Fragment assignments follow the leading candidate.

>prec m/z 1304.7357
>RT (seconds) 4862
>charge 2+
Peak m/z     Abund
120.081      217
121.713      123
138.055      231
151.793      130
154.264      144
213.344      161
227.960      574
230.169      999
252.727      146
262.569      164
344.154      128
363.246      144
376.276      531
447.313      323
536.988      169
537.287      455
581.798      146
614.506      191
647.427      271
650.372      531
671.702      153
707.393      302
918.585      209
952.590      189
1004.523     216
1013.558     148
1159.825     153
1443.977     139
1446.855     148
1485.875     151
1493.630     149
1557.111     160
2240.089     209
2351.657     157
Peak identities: 376.28 y1 +K[TMT6plex], 447.31 y2 +A, 647.43 y4 +TV, 918.59 y7 +TAV, 537.29 b3 +[TMT6plex]-SGY, 650.37 b4 +L, 707.39 b5 +G, 1004.52 b8 +PEA, 230.17 intact tag
Match: [TMT6plex]-SGYLGPEAASSSQLLTAVTVAK[TMT6plex] (90%)
Modifications: a TMT 6/10/11-plex tag on the N-terminus and a TMT 6/10/11-plex tag on K22; Theoretical neutral mass: 2607.4525 Da; Error: +1.7 ppm; Share of listed intensity explained: 46%

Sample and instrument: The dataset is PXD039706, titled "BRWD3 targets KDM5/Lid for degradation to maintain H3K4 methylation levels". The biological source of the sample is Drosophila melanogaster. The sample: material: embryos; time: 18-24 h after egg laying; extract: anti-HA immunoprecipitation; mixed conditions: BRWD3-HA IP and Oregon-R control IP, 3 replicates each. The digesting enzyme was trypsin. These are HCD spectra acquired on Orbitrap Fusion.